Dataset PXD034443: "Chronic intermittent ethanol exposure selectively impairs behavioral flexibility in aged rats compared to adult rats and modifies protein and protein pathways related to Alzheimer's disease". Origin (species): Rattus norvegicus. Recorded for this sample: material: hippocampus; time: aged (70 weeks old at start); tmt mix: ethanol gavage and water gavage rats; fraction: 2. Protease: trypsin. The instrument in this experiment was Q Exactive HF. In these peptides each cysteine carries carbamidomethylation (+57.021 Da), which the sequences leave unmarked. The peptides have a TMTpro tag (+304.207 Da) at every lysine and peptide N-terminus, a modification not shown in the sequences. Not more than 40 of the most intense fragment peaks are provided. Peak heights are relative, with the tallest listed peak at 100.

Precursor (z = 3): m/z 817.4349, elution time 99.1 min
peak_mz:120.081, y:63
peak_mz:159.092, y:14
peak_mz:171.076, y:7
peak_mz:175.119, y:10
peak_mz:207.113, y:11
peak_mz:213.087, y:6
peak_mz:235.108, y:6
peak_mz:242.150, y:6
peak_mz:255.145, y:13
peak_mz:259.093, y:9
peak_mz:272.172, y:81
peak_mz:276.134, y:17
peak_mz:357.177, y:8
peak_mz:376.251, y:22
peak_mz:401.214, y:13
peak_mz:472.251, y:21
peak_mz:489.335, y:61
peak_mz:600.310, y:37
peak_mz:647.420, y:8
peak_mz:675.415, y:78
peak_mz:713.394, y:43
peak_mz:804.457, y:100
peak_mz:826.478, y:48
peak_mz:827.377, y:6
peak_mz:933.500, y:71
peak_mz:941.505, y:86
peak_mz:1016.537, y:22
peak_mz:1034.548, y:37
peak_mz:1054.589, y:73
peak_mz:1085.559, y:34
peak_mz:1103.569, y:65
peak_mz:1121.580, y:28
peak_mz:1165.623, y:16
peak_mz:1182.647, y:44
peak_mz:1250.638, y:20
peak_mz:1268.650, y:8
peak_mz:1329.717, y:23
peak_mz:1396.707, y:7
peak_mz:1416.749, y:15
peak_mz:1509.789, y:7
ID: ALWEETSFQLDLLQAEPR, 0.99
Precursor error: +0.6 ppm; Intensity explained: 96%; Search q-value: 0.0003; From protein: Phosphoribosylformylglycinamidine synthase (Pfas, D4AB17); Location: 1008-1025; Precursor neutral mass: 2449.283 Da
Peak annotations:
- y1, 175.119
- y2, 272.172
- y3, 401.214
- y4, 472.251
- y5, 600.310
- y6, 713.394
- y7, 826.478
- y8, 941.505
- y9, 1054.589
- y10, 1182.647
- y11, 1329.717
- y12, 1416.749
- b1, 376.251
- b2, 489.335
- b3, 675.415
- b4, 804.457
- b5, 933.500
- b6, 1034.548
- b7, 1121.580
- b8, 1268.650
- b9, 1396.707
- b10, 1509.789
- y2-NH3, 255.145
- y10-NH3, 1165.623
- b6-H2O, 1016.537
- b7-H2O, 1103.569
- b8-H2O, 1250.638
- a3, 647.420
- int(SF-CO), 207.113
- int(SF), 235.108
- int(QL), 242.150
- int(EE), 259.093
- int(FQ), 276.134
- int(QLD), 357.177
- immonium F, 120.081
- immonium W, 159.092